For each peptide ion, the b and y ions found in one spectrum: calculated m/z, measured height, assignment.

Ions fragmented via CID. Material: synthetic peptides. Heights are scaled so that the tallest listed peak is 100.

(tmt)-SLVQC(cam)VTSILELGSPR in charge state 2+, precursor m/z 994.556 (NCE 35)
317.202 12 b1
359.204 3 y3
416.225 9 y4
430.286 29 b2
529.355 71 b3
657.413 33 b4
658.352 20 y6
666.353 2 y12++
771.436 25 y7
817.444 25 b5
884.520 11 y8
916.512 28 b6
971.552 24 y9
1017.560 16 b7
1072.600 44 y10
1104.592 12 b8
1171.668 24 y11
1217.676 13 b9
1330.760 20 b10
1331.699 55 y12
1459.757 100 y13
1558.826 38 y14
1572.887 15 b12
1629.908 7 b13
1671.910 16 y15
1716.940 7 b14
1813.993 4 b15

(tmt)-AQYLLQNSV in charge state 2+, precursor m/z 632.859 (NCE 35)
205.118 7 y2
301.207 13 b1
319.161 20 y3
429.266 20 b2
447.220 40 y4
560.304 53 y5
592.329 17 b3
673.388 13 y6
705.413 67 b4
818.497 100 b5
836.451 10 y7
946.556 67 b6
964.510 90 y8
1060.599 17 b7

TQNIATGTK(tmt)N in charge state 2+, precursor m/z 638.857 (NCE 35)
230.114 31 b2
344.156 17 b3
375.221 1 y5++
410.740 2 y6++
457.241 41 b4
467.282 7 y7++
490.319 22 y2
524.303 22 y8++
528.278 26 b5
572.830 100 b9++
588.333 9 y9++
591.366 21 y3
648.388 41 y4
686.347 11 b7
749.435 44 y5
787.394 11 b8
820.473 72 y6
933.557 10 y7
1047.600 20 y8

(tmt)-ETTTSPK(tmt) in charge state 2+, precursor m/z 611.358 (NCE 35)
331.208 22 y4++
359.213 46 b1
376.276 23 y1
381.732 2 y5++
432.255 8 y6++
460.260 25 b2
473.328 100 y2
560.361 44 y3
561.308 25 b3
661.408 25 y4
662.356 34 b4
749.388 54 b5
762.456 30 y5
846.441 1 b6
863.504 67 y6

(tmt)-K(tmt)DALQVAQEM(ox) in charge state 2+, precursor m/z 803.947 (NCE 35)
295.096 2 y2
423.154 2 y3
494.192 7 y4
507.821 17 b5++
557.355 24 b6++
587.428 5 b1
593.260 21 y5
656.903 48 b8++
702.455 21 b2
721.319 100 y6
773.492 86 b3
886.576 10 b4
905.440 2 y8
1014.635 12 b5
1113.703 14 b6
1184.740 14 b7
1312.799 5 b8

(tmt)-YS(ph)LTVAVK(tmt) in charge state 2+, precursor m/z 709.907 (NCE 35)
376.276 77 y1
393.234 29 b1
430.294 3 y6++
475.344 41 y2
513.794 4 y7++
546.381 97 y3
560.232 17 b2
645.450 65 y4
673.316 14 b3
746.497 91 y5
774.364 5 b4
859.581 100 y6
873.432 15 b5
944.469 22 b6
1026.580 12 y7
1043.538 40 b7

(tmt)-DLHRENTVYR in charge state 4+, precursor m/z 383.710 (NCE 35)
175.119 1 y1
251.152 2 b4+++
298.174 1 b3++
332.180 3 b6+++
338.182 28 y2
345.197 45 b1
358.853 11 y8+++
365.863 10 b7+++
391.196 19 y6++
396.548 100 y9+++
398.886 3 b8+++
437.251 5 y3
458.281 2 b2
469.246 6 y7++
497.767 4 b6++
538.298 10 y4
548.291 13 b7++

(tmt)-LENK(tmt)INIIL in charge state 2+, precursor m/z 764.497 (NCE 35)
343.254 2 b1
472.297 9 b2
528.853 8 y7++
585.397 43 y5
586.340 20 b3
642.408 92 b7++
698.950 100 b8++
942.655 1 y6
943.598 2 b4
1056.698 7 y7
1170.725 1 b6
1185.740 3 y8

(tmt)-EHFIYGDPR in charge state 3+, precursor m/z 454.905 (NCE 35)
175.119 1 y1
272.172 35 y2
322.174 2 b3++
378.716 3 b4++
460.247 1 b5++
546.272 100 b7++
607.283 2 y5
756.424 1 b4

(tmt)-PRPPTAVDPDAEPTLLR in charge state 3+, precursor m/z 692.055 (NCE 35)
389.742 2 b5++
425.261 5 b6++
474.795 5 b7++
483.324 5 b2
506.277 5 y9++
532.309 100 b8++
580.377 2 b3
599.388 21 y5
638.348 14 b10++
673.867 7 b11++
677.430 5 b4
728.430 6 y6
738.388 15 b12++
778.477 1 b5
796.420 2 y15++
799.467 18 y7
837.438 2 b14++
849.514 3 b6
914.494 4 y8
948.583 3 b7
950.523 4 b16++
1011.547 50 y9
1063.610 7 b8
1126.574 2 y10
1225.642 1 y11

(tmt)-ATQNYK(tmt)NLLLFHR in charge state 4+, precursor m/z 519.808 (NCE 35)
175.119 6 y1
230.127 15 y3++
286.669 9 y4++
312.178 9 y2
343.211 9 y5++
399.753 3 y6++
402.255 6 b2
456.774 9 y7++
459.246 76 y3
530.314 9 b3
572.330 100 y4
582.843 44 b6++
635.403 35 y8++
639.864 74 b7++
644.357 24 b4
685.414 59 y5
696.406 71 b8++
716.935 6 y9++
752.948 44 b9++
773.956 3 y10++
798.498 6 y6
809.490 9 b10++
883.024 3 b11++
912.541 9 y7

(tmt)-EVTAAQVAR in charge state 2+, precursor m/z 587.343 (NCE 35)
175.119 20 y1
246.156 4 y2
345.224 6 y3
359.213 80 b1
458.281 43 b2
473.283 10 y4
544.320 22 y5
559.329 30 b3
615.357 24 y6
630.366 69 b4
701.403 45 b5
716.405 77 y7
815.473 100 y8
829.462 92 b6
928.530 50 b7
999.567 59 b8

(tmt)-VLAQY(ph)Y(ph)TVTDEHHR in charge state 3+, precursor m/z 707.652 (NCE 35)
225.122 1 y3++
289.643 5 y4++
312.178 9 y2
329.239 7 b1
347.157 3 y5++
397.681 13 y6++
442.323 16 b2
447.215 7 y7++
449.237 9 y3
497.739 14 y8++
513.360 10 b3
578.279 16 y4
619.253 9 y9++
641.418 100 b4
693.306 22 y5
740.768 4 y10++
794.354 24 y6
804.798 18 y11++
840.316 7 y12++
884.448 20 b5
893.422 10 y7
896.858 14 y13++
905.389 19 b12++
973.918 25 b13++
994.470 5 y8
1127.478 5 b6
1228.525 4 b7
1327.594 3 b8
1543.668 3 b10
1672.711 1 b11

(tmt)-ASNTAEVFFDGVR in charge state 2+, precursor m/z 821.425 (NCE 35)
301.207 6 b1
331.209 60 y3
388.239 4 b2
446.236 3 y4
502.282 6 b3
520.264 1 y9++
593.304 3 y5
603.330 8 b4
674.367 9 b5
740.373 9 y6
803.410 35 b6
839.441 16 y7
902.478 31 b7
968.484 7 y8
1039.521 10 y9
1049.547 17 b8
1140.568 8 y10
1196.615 8 b9
1254.611 7 y11
1311.642 100 b10
1341.643 16 y12
1368.663 4 b11
1467.732 8 b12